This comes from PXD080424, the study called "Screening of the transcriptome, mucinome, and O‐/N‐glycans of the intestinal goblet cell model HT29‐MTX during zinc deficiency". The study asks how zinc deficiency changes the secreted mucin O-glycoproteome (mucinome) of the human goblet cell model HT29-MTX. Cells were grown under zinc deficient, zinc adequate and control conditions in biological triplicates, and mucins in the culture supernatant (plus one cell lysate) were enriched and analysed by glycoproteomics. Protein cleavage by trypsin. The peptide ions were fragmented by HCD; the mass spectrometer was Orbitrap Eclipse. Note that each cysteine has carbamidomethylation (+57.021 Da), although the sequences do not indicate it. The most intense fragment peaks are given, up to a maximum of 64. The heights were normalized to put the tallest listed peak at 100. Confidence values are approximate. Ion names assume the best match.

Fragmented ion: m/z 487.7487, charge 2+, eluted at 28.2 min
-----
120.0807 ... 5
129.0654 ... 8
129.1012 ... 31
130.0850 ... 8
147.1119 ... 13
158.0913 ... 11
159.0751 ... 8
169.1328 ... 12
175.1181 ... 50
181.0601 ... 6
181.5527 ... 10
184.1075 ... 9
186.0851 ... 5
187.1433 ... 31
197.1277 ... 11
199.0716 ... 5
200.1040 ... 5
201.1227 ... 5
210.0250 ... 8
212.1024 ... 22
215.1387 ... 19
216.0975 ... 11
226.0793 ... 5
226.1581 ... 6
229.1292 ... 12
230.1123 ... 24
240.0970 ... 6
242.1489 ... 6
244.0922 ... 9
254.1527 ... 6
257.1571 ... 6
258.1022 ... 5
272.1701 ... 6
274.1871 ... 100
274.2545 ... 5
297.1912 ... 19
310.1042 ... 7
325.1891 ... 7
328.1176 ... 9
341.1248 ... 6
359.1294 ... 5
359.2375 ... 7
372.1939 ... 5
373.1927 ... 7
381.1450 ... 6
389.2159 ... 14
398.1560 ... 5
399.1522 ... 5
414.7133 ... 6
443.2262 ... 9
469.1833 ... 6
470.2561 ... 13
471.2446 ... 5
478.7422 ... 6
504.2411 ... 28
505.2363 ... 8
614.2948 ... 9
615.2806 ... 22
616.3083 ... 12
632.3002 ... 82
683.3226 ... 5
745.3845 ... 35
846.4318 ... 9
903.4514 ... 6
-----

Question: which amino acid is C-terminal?
R, arginine.

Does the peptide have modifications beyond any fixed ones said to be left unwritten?
No, none to report.

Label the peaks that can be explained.
129.0654,b2
158.0913,y1-NH3
159.0751,GT internal
175.1181,y1
187.1433,TL-CO internal
197.1277,TL-H2O internal
212.1024,b3-H2O
215.1387,TL internal
216.0975,QD-CO internal
230.1123,b3
242.1489,LQ internal
244.0922,QD internal
257.1571,y2-NH3
274.1871,y2
325.1891,b4-H2O
373.1927,y6²⁺
389.2159,y3
414.7133,y7-H2O²⁺
443.2262,y8-H2O²⁺
478.7422,parent-H2O²⁺
504.2411,y4
614.2948,y5-H2O
632.3002,y5
745.3845,y6
846.4318,y7
903.4514,y8

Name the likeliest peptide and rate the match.
AGTLQDDVR (prob. 99%)

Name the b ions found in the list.
b2 and b3.

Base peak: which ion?
The peak at m/z 274.1871 comes from y2, that is, the last 2 residues (VR), charge 1+.

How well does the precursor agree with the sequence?
Expected m/z 487.7487; deviation 0.0 ppm.

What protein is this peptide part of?
Heparan sulfate glucosamine 3-O-sulfotransferase 1 (HS3ST1, O14792), residues 34 to 42.